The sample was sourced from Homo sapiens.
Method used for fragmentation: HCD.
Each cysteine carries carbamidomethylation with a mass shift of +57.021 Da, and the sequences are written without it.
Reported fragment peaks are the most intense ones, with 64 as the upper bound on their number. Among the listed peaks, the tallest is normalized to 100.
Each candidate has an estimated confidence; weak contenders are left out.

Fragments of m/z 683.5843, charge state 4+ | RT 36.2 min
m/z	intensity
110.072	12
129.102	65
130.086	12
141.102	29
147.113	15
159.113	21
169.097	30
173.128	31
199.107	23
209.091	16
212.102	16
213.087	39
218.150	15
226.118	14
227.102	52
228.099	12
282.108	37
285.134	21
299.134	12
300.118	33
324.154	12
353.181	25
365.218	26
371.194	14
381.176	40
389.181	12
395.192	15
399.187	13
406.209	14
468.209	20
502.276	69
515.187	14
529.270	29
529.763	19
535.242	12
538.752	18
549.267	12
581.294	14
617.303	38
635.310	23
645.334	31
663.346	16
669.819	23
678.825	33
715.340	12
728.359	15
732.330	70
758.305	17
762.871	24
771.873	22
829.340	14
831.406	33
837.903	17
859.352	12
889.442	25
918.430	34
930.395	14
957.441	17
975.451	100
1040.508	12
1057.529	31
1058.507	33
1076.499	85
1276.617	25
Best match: KNYKEPEPAPN[Deamidated]SVSITGSVDDHFAK
Match confidence: 99%
Other possibilities: n/a
Modifications: deamidation on N11 | Chemical formula: C120H183N31O42 | Calculated mass: 2730.3137 Da | Mass error: -2.0 ppm | Share of listed intensity explained: 84% | Protein: Transcription cofactor vestigial-like protein 4 (VGLL4, Q14135)
Marked peaks: y1 +K 147.113, y2 +A 218.150, y3 +F 365.218, y4 +H 502.276, y5 +D 617.303, y6 +D 732.330, y7 +V 831.406, y8 +S 918.430, y9 +G 975.451, y10 +T 1076.499, y10++ 538.752, y12 +SI 1276.617, y16++ 837.903, b3 +KNY 406.209, b5 +KE 663.346, b7 +PE 889.442, b9 +PA 1057.529, b9++ 529.270, b9+++ 353.181, b11++ +PN[Deamidated] 635.310, b12++ +S 678.825, b13++ +V 728.359, b14++ +S 771.873, y1-H2O 129.102, y1-NH3 130.086, y9-H2O 957.441, b2-NH3 226.118, b3-NH3 389.181, b5-H2O 645.334, b9-NH3 1040.508, b12-H2O++ 669.819, b14-H2O++ 762.871, internal-PA-CO 141.102, internal-PA 169.097, internal-EP-CO 199.107, internal-EP-H2O 209.091, internal-PN[Deamidated] 213.087, internal-EP 227.102, internal-PN[Deamidated]S-H2O 282.108, internal-HF 285.134, internal-PN[Deamidated]S 300.118, internal-PEP 324.154, internal-PAPN[Deamidated] 381.176, internal-PEPA 395.192, internal-PN[Deamidated]SV 399.187, internal-PAPN[Deamidated]S 468.209, internal-DDHF 515.187, imm(H) 110.072